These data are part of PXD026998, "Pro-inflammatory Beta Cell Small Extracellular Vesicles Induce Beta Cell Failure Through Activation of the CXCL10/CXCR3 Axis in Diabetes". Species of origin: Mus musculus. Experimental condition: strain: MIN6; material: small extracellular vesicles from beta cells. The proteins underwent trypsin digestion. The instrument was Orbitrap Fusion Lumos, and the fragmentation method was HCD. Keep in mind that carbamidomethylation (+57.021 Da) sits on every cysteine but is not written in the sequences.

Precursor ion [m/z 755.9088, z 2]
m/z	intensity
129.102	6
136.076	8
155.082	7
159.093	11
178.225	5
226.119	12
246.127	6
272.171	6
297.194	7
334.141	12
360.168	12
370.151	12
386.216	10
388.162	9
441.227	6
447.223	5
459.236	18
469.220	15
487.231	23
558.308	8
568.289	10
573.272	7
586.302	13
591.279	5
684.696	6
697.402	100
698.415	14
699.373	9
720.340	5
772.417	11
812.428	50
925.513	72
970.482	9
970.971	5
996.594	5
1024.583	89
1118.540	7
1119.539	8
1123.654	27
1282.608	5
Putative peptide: GGSWVVIDPTINPR (prob. 0.99)
PTMs: none
Formula: C68H107N19O20
Precursor error: +6.0 ppm
Backbone bonds with an ion: 7 of 13
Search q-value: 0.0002
Measured neutral mass: 1509.803 Da
Fragment annotation: 159.09 -> immonium W, 272.17 -> y2, 360.17 -> a4, 370.15 -> b4-H2O, 386.22 -> y3, 388.16 -> b4, 459.24 -> a5, 469.22 -> b5-H2O, 487.23 -> b5, 558.31 -> a6, 568.29 -> b6-H2O, 586.30 -> b6, 697.40 -> y6, 812.43 -> y7, 925.51 -> y8, 1024.58 -> y9, 1123.65 -> y10